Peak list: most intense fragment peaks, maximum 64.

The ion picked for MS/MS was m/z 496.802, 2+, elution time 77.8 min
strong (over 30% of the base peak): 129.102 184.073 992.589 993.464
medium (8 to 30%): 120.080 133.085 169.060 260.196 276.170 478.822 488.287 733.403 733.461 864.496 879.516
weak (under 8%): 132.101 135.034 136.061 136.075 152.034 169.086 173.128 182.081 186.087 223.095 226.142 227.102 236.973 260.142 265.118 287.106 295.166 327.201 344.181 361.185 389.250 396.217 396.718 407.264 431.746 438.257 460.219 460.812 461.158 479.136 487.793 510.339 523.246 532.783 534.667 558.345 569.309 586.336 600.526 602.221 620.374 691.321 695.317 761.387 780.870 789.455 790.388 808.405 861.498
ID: KMLGGVFKI (prob. 99%)
Mods: none; Formula: C47H81N11O10S; Share of listed intensity explained: 35%; Cleavages seen: 6 of 8; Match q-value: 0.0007; Organism: Homo sapiens; Observed mass: 991.589 Da; Order taken from the database: G4-V6
Fragment ions: 120.08: F immonium | 132.10: y1 | 260.14: b2 | 260.20: y2 | 327.20: int. LGGV | 361.19: int. GGVF | 407.26: y3 | 487.79: p-18^2+ | 488.29: p-17^2+ | 558.35: a6 | 569.31: b6-17 | 586.34: b6 | 620.37: y6 | 733.40: b7 | 733.46: y7 | 861.50: b8 | 864.50: y8 | 992.59: p

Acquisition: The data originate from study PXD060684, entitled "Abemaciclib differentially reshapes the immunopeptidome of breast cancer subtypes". The sample was prepared from Homo sapiens. MHC-I associated peptides dried, solubilized in 5% ACN/4% formic acid, separated on 25 cm Aurora C18 column with 106-min gradient on Vanquish Neo UHPLC; Orbitrap Ascend, DDA with HCD 27%. The sample: strain: CAMA-1; material: cell line; health: breast adenocarcinoma (HR+); treatment: abemaciclib. Protease: none. Note that the instrument was LTQ FT.